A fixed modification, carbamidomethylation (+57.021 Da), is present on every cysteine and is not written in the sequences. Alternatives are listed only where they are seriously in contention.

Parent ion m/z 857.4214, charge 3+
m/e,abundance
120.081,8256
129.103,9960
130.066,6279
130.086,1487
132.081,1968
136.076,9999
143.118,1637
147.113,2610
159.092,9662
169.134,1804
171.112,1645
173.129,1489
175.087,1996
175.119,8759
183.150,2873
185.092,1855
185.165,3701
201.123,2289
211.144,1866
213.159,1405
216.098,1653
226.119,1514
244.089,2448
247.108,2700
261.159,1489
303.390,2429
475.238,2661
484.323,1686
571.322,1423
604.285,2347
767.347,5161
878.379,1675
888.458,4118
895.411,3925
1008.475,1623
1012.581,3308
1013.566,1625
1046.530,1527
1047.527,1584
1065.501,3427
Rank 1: IVERDFQWTDNTGLQYENWR (probable, 90%)
Elemental formula: C115H164N32O36
Calculated mass: 2569.1986 Da
Mass error: +17.0 ppm
Matched intensity: 55%
Bonds covered: 9 of 19
Protein: Neurocan (NCAN, A0ABI8A9A3)
Residues: 1204-1223
Species: Felis catus
Neutral mass: 2569.242 Da
Residues the ladder does not order: I1-V2, E3-Q7, W8-T12, N18-W19
Fragment annotation: 120.081 = imm F, 136.076 = imm Y, 143.118 = internal-GL-28, 159.092 = imm W, 171.112 = internal-GL, 175.119 = y1, 185.165 = a2, 213.159 = b2, 216.098 = internal-NT, 475.238 = y3, 604.285 = y4, 767.347 = y5, 878.379 = y6-17, 888.458 = b7, 895.411 = y6, 1008.475 = y7, 1065.501 = y8

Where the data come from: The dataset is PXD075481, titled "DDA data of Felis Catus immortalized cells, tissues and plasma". This one is from Felis catus. Resource study building a PeptideAtlas of the domestic cat proteome from immortalized feline cell lines, several tissues and serum using DDA proteomics. Tissues come from a single healthy cat, acquired as technical replicate runs; the aim is identification coverage, not comparison between groups. Digested with trypsin. Instrument = Q Exactive HF; fragmentation = HCD.